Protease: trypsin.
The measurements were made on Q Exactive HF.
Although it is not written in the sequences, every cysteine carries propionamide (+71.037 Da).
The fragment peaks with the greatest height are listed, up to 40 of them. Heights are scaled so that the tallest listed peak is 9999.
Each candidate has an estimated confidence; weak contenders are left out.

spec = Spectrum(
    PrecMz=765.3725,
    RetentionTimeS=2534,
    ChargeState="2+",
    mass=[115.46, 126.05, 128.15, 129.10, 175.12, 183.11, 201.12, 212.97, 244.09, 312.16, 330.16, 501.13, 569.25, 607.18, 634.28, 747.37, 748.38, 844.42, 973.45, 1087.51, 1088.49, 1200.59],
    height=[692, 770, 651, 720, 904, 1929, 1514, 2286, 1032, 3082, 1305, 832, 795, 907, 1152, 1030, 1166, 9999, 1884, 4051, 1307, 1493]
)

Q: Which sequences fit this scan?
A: VTELNEPLSNEER - near certain, 99%

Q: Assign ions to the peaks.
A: 175.12 y1 | 183.11 b2-18 | 201.12 b2 | 244.09 int. NE | 312.16 b3-18 | 330.16 b3 | 634.28 y5 | 747.37 y6 | 844.42 y7 | 973.45 y8 | 1087.51 y9 | 1200.59 y10